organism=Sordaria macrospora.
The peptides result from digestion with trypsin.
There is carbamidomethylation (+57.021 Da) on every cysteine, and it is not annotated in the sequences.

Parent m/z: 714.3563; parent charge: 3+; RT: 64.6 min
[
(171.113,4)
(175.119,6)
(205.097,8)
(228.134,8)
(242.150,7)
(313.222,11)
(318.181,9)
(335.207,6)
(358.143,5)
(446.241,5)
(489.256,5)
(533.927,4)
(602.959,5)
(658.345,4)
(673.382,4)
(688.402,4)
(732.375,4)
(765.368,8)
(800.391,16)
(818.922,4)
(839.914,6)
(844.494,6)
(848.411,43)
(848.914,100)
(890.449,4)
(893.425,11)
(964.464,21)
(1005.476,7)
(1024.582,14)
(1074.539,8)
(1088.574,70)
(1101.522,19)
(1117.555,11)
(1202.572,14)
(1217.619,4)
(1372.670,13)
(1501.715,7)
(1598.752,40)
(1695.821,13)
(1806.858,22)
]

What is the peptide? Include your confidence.
FGIQPPEGLTHAQFEQWR, firm

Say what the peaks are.
y(1): 175.12
y(3): 489.26
y(5): 765.37
y(6): 893.43
y(7): 964.46
y(8): 1101.52
y(9): 1202.57
y(11): 1372.67
y(12): 1501.72
y(14): 1695.82
y(14)^2: 848.41
b(2): 205.10
b(3): 318.18
b(4): 446.24
y(15)-NH3: 1806.86
int(IQ): 242.15
Probably mixed in: LGGIPM[Oxidation]GVIAVETR (2+, m/z 714.90): b(2) 171.11, b(3) 228.13, y(6) 688.40, b(11) 1024.58, y(10) 1088.57